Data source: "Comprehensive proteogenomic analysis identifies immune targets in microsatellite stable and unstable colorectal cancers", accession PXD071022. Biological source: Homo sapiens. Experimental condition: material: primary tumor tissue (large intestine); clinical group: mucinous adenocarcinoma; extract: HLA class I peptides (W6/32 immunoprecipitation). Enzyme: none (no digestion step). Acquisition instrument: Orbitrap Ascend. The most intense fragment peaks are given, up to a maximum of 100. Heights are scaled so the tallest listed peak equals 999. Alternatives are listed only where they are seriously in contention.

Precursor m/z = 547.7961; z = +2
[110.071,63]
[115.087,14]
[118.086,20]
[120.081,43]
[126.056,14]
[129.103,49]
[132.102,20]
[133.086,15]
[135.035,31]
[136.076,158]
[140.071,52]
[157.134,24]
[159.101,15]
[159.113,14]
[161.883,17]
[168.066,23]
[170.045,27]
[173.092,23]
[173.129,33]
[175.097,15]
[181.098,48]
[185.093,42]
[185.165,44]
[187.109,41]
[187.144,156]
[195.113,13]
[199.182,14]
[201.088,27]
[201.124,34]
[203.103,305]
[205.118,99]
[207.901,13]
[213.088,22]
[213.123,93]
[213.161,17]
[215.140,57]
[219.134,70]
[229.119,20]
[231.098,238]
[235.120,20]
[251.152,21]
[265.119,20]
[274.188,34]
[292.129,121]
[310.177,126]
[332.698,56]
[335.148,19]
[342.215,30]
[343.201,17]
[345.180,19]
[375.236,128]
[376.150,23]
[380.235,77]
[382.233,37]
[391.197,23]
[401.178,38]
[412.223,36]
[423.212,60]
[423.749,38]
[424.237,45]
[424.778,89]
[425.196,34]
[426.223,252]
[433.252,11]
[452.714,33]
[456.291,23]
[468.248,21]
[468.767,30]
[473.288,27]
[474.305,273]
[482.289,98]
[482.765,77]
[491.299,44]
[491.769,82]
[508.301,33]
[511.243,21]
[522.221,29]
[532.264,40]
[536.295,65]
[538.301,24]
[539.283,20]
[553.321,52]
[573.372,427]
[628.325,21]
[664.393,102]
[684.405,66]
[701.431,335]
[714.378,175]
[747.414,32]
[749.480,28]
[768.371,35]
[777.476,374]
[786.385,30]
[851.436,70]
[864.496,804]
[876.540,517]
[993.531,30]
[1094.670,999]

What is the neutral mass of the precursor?
That works out to 1093.578 Da: (m/z − 1.00728) × 2.

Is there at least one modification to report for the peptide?
None.

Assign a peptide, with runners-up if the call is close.
TEYQVVTRV - 99%

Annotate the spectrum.
118.09 -> y1 | 136.08 -> imm. Y | 203.10 -> a2 | 213.09 -> b2-H2O | 231.10 -> b2 | 274.19 -> y2 | 342.22 -> y6-H2O²⁺ | 375.24 -> y3 | 376.15 -> b3-H2O | 391.20 -> YQV internal | 423.75 -> y7-H2O²⁺ | 424.24 -> y7-NH3²⁺ | 456.29 -> y4-H2O | 474.31 -> y4 | 522.22 -> b4 | 539.28 -> p-NH3²⁺ | 573.37 -> y5 | 684.41 -> y6-NH3 | 701.43 -> y6 | 864.50 -> y7 | 993.53 -> y8

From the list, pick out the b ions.
b2 and b4.

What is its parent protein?
Prolow-density lipoprotein receptor-related protein 1 (LRP1, Q07954), residues 448 to 456.